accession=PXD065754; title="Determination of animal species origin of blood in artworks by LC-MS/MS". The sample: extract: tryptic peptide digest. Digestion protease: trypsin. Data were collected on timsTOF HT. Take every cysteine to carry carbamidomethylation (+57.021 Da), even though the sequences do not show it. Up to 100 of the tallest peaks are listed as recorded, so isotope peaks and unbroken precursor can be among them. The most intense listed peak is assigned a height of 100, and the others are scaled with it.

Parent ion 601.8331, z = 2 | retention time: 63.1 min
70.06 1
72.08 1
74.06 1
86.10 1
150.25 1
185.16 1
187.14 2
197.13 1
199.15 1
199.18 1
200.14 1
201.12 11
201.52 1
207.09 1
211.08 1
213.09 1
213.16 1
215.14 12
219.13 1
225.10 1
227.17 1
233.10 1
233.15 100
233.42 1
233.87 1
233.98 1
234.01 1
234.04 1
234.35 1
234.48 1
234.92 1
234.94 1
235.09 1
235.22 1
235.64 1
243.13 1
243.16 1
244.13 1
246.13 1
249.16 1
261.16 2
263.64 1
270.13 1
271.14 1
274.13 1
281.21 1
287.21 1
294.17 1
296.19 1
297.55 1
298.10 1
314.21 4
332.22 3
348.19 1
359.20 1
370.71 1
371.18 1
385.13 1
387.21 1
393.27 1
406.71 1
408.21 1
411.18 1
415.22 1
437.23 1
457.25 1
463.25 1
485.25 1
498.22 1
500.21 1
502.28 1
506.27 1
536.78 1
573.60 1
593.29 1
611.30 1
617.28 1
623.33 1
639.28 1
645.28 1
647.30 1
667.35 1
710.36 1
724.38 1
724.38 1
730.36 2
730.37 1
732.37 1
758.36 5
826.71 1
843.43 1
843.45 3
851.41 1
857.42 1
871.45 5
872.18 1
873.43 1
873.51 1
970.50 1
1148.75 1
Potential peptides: {"LLEEDGTVITL": 0.85}
Mods: none
Chemical formula: C53H91N11O20
Monoisotopic mass: 1201.6442 Da
Backbone bonds with an ion: 5 of 10
Source protein: Par-6 family cell polarity regulator beta (PARD6B, A0AAA9SFR8)
Organism: Bos taurus
Observed mass: 1201.652 Da
Order taken from the database: D5-T7, T10-L11
Peak labels: 72.08: Imm-V; 86.10: Imm-L/I; 185.16: internal VI-28; 199.18: a2; 201.12: internal TV; 213.16: internal VI; 215.14: y2-18; 227.17: b2; 233.15: y2; 314.21: internal TVI; 485.25: b4; 730.36: a7; 758.36: b7; 857.42: b8; 970.50: b9